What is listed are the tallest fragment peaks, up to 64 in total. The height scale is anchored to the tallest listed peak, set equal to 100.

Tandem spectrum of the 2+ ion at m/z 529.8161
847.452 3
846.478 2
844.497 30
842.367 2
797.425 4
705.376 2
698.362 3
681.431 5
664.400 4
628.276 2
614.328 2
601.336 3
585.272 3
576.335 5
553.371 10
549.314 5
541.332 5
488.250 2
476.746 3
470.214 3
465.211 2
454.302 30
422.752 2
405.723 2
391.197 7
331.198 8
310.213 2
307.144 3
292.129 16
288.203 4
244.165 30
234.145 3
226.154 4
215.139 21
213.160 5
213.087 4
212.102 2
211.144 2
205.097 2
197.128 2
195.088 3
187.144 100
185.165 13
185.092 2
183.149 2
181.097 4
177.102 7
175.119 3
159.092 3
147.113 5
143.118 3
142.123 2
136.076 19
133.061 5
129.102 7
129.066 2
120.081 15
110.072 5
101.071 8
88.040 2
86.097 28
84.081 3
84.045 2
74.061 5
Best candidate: TIYQVPLPK
Confidence in the match: very strong, 99%
Molecular formula: C51H83N11O13; Calculated monoisotopic mass: 1057.6172 Da; Mass error: +0.4 ppm; Source protein: Evolutionarily conserved signaling intermediate in Toll pathway, mitochondrial (ECSIT, Q9BQ95); Species: Homo sapiens; Order not fixed by the main ion series: T1-I2, P6-L7
Assigned peaks:
847.452 3 unassigned
846.478 2 unassigned
844.497 30 y7
842.367 2 unassigned
797.425 4 unassigned
705.376 2 unassigned
698.362 3 unassigned
681.431 5 y6
664.400 4 y6-NH3
628.276 2 unassigned
614.328 2 unassigned
601.336 3 unassigned
585.272 3 unassigned
576.335 5 unassigned
553.371 10 y5
549.314 5 unassigned
541.332 5 unassigned
488.250 2 b4-H2O
476.746 3 unassigned
470.214 3 unassigned
465.211 2 unassigned
454.302 30 y4
422.752 2 y7 2+
405.723 2 unassigned
391.197 7 int(YQV)
331.198 8 unassigned
310.213 2 int(VPL)
307.144 3 unassigned
292.129 16 int(YQ)
288.203 4 unassigned
244.165 30 y2
234.145 3 unassigned
226.154 4 y2-H2O
215.139 21 b2
213.160 5 unassigned
213.087 4 unassigned
212.102 2 unassigned
211.144 2 int(PL)
205.097 2 unassigned
197.128 2 b2-H2O
195.088 3 unassigned
187.144 100 a2
185.165 13 unassigned
185.092 2 unassigned
183.149 2 int(PL-CO)
181.097 4 unassigned
177.102 7 unassigned
175.119 3 unassigned
159.092 3 unassigned
147.113 5 y1
143.118 3 unassigned
142.123 2 unassigned
136.076 19 immonium Y
133.061 5 unassigned
129.102 7 y1-H2O
129.066 2 unassigned
120.081 15 unassigned
110.072 5 unassigned
101.071 8 immonium Q
88.040 2 unassigned
86.097 28 immonium L/I
84.081 3 immonium K-NH3
84.045 2 immonium Q-NH3
74.061 5 a1

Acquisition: Organism of origin: Homo sapiens. Sample details: run type: fraction series; strain: Hep3B; material: cells; health: hepatocellular carcinoma; method: Q Exactive, data-dependent LC-MS/MS; fraction: fraction 8. Fragmentation was done with HCD.